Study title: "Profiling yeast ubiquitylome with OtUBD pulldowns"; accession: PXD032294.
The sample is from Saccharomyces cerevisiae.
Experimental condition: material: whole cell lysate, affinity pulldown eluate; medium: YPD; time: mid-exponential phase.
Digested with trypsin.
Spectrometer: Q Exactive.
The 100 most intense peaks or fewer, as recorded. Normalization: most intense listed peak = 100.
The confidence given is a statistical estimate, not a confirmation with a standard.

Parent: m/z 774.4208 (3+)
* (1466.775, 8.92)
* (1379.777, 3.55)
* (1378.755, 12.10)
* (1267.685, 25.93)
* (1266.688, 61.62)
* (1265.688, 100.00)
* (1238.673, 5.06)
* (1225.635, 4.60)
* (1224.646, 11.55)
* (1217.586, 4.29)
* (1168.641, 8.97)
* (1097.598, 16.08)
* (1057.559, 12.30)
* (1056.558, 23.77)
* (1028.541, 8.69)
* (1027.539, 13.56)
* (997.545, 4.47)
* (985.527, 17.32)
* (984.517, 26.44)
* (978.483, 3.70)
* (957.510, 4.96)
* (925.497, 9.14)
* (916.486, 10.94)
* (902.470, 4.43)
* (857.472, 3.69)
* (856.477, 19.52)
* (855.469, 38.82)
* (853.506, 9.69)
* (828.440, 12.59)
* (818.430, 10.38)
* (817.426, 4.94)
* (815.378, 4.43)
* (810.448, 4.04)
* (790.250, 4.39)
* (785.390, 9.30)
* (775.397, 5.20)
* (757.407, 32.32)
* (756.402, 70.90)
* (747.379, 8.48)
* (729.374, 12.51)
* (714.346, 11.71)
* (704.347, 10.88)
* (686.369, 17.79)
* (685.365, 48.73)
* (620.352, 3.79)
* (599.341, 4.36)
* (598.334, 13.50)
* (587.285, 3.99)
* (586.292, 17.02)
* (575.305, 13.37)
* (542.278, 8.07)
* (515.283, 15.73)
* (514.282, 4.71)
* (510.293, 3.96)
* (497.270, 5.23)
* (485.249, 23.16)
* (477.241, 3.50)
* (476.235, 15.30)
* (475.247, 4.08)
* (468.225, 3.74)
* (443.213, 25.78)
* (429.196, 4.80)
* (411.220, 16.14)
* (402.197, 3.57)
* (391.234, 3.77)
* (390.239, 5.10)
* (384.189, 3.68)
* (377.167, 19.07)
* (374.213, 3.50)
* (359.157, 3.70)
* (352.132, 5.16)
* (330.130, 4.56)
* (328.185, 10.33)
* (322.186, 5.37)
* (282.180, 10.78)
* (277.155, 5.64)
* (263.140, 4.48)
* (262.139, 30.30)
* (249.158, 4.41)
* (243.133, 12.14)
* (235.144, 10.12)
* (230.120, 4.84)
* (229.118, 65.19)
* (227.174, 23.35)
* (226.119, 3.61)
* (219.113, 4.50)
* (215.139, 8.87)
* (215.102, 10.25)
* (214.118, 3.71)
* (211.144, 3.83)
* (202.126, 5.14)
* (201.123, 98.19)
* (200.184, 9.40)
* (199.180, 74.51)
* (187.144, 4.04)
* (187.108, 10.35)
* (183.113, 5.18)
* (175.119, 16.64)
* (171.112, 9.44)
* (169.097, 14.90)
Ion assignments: y1+ +R (175.119) | y2+ +F (322.186) | y3+ +Y (485.249) | y4+ +L (598.334) | y5+ +S (685.365) | y6+ +A (756.402) | y7+ +V (855.469) | y8+ +E (984.517) | y9+ +L (1097.598) | y10+ +A (1168.641) | y11+ +P (1265.688) | b2+ +DI (229.118) | b3+ +V (328.185) | b4+ +D (443.213) | b5+ +V (542.278) | b8+ +DGT (815.378) | b10+ +KI (1056.558) | b12+ +PA (1224.646) | b14+ +LE (1466.775) | y3-NH3+ (468.225) | a2+ (201.123) | internal PA (169.097) | internal VA (171.112) | internal VD-CO (187.108) | internal IP (211.144) | internal VD (215.102) | internal LE-CO (215.139) | internal LE (243.133) | internal LY-CO (249.158) | internal LY (277.155) | internal IPA (282.180) | internal DVD (330.130) | internal DGTK (402.197) | internal PALE (411.220) | internal VDVD (429.196) | internal PALEV (510.293) | a2+ iso1 (202.126) | b2+ iso1 (230.120) | y4+ iso1 (599.341) | y5+ iso1 (686.369) | y6+ iso1 (757.407) | y7+ iso1 (856.477) | y8+ iso1 (985.527) | b10+ iso1 (1057.559) | y11+ iso1 (1266.688) | y11+ iso2 (1267.685)
Best candidate: DIVDVDGTKIPALEVASLYFR
How sure: 99%
Molecular formula: C106H169N25O33 | Precursor error: +3.9 ppm | Share of listed intensity explained: 66% | Cleavages seen: 16 of 20 | Precursor neutral mass: 2320.241 Da